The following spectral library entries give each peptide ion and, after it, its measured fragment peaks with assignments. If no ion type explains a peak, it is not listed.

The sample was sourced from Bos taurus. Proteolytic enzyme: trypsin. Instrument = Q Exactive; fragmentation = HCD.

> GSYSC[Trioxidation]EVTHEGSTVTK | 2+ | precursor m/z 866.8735
-----
147.1124 [32.9] y(1)
230.1498 [13.3] y(2)-H2O
248.1603 [98.7] y(2)
290.1139 [16.7] b(3)-H2O
347.2288 [28.9] y(3)
377.1481 [11.1] b(4)-H2O
395.1577 [17.9] b(4)
448.2763 [26.5] y(4)
480.2467 [15.2] y(9)^2+
529.7798 [18.0] y(10)^2+
531.1397 [7.0] YSC[Trioxidation]E internal
535.3079 [16.3] y(5)
585.2932 [14.7] y(11)-H2O^2+
592.3329 [29.9] y(6)
594.3004 [41.2] y(11)^2+
647.1979 [10.3] a(6)
657.1823 [13.6] b(6)-H2O
669.7944 [28.1] y(12)^2+
670.3013 [29.3] y(12)^2+ isotope
675.1935 [19.6] b(6)
704.3031 [9.2] y(13)-H2O^2+
713.3162 [19.6] y(13)^2+
721.3790 [33.3] y(7)
774.2601 [6.3] b(7)
785.8379 [8.1] y(14)-H2O^2+
794.8461 [18.2] y(14)^2+
857.8685 [42.1] p-H2O^2+
959.4796 [100.0] y(9)
1040.5306 [6.7] y(10)-H2O
1058.5491 [59.0] y(10)
1141.4023 [6.8] b(10)
1187.6064 [10.4] y(11)
1338.5845 [9.7] y(12)
1425.6141 [11.5] y(13)
1467.5884 [6.6] b(14)-H2O
1485.5751 [7.1] b(14)
-----
Match confidence: probable

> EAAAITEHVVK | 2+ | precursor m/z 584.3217
-----
147.1129 [35.7] y(1)
173.0919 [50.1] a(2)
183.0764 [16.7] b(2)-H2O
187.1437 [14.3] IT-CO internal
197.1285 [9.4] IT-H2O internal
201.0870 [73.5] b(2)
215.1385 [7.5] IT internal
237.1347 [7.0] HV internal
254.1135 [28.5] b(3)-H2O
272.1237 [23.8] b(3)
325.1501 [35.8] b(4)-H2O
343.1606 [15.1] b(4)
368.1563 [10.1] TEH internal
413.2448 [9.6] y(7)^2+
448.7631 [11.0] y(8)^2+
467.2212 [17.7] TEHV internal
482.3080 [19.0] y(4)
484.2808 [12.6] y(9)^2+
575.3152 [12.5] p-H2O^2+
575.8155 [16.1] p-H2O^2+ isotope
611.3494 [15.4] y(5)
712.3986 [100.0] y(6)
805.3806 [7.5] b(8)-H2O
825.4825 [64.9] y(7)
896.5161 [34.8] y(8)
967.5590 [28.2] y(9)
1003.5154 [8.1] b(10)-H2O
-----
Match confidence: secure

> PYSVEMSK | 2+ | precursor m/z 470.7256
-----
147.1131 [51.3] y(1)
233.1283 [83.1] a(2)
234.1471 [23.5] y(2)
261.1239 [21.2] b(2)
365.1856 [20.7] y(3)
494.2283 [18.4] y(4)
680.3287 [100.0] y(6)
843.3934 [76.9] y(7)
-----
Match confidence: secure

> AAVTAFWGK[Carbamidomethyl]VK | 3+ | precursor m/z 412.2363
-----
143.0817 [35.4] b(2)
147.1128 [38.3] y(1)
159.0917 [59.5] imm(W)
246.1813 [12.7] y(2)
254.1496 [23.5] AVT-H2O internal
272.1625 [17.8] AVT internal
320.1601 [12.6] TAF internal
325.1870 [15.9] b(4)-H2O
329.1888 [11.3] y(5)-NH3^2+
342.2133 [10.5] GK[Carbamidomethyl]V internal
396.2220 [10.4] b(5)-H2O
431.2933 [10.4] y(3)
446.7600 [15.7] y(7)^2+
488.3193 [97.4] y(4)
497.2798 [22.4] y(8)^2+
546.8160 [11.6] y(9)^2+
674.3998 [100.0] y(5)
821.4627 [64.5] y(6)
892.5073 [40.5] y(7)
993.5468 [25.7] y(8)
-----
Match confidence: probable

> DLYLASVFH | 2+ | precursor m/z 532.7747
-----
156.0771 [37.9] y(1)
201.1237 [100.0] a(2)
229.1192 [41.1] b(2)
303.1443 [47.0] y(2)
392.1806 [14.6] b(3)
489.2462 [23.4] y(4)
505.2646 [9.8] b(4)
560.2819 [45.8] y(5)
673.3670 [43.3] y(6)
836.4310 [19.2] y(7)
-----
Match confidence: secure